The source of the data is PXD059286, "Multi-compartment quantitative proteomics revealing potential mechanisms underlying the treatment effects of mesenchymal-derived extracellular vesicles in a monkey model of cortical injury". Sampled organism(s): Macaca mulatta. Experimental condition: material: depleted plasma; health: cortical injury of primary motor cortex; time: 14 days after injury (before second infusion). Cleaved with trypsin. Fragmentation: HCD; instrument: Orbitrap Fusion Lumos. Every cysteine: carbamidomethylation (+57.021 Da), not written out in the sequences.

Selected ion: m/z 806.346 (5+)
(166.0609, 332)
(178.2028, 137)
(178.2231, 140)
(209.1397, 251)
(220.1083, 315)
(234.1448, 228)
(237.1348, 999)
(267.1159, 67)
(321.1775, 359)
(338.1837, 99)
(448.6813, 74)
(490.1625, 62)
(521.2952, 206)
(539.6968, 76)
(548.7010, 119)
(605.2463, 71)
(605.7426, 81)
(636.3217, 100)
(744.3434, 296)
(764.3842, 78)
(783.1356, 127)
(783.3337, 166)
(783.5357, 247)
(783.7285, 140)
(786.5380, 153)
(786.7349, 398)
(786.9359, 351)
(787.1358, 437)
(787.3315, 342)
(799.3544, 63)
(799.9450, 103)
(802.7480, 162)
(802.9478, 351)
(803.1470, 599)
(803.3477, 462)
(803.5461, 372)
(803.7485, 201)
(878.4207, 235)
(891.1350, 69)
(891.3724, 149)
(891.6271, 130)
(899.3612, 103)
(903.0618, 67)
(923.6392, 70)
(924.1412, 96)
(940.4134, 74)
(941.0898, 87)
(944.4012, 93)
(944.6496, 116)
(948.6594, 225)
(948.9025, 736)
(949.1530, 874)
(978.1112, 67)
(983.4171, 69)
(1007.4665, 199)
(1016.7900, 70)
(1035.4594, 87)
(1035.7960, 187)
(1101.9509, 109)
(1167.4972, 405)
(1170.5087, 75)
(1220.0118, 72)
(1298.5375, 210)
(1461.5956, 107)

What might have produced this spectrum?
VHTECCHGDLLECADDRADLAKYMCENQDSISSK
Confidence: confident, 99%

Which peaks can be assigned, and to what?
y2	234.14
y3	321.18
y5	521.30
y6	636.32
y7	764.38
y8	878.42
y9	1007.47
y10	1167.50
y11	1298.54
y12	1461.60
y19^3	744.34
y24^3	940.41
y25^3	978.11
y27^3	1035.46
y33^5	786.54
b2	237.13
b3	338.18
b9^2	548.70
b10^2	605.25
b15^2	899.36
b21^2	1220.01
b9-H2O^2	539.70
a2	209.14
parent-H2O^5	802.75
parent-NH3^5	802.95
b10^2+i	605.74
y33^5+i	786.73
y33^5+2i	786.94
y33^5+3i	787.14
parent-NH3^5+i	803.15
parent-NH3^5+2i	803.35
parent-NH3^5+3i	803.55
y27^3+i	1035.80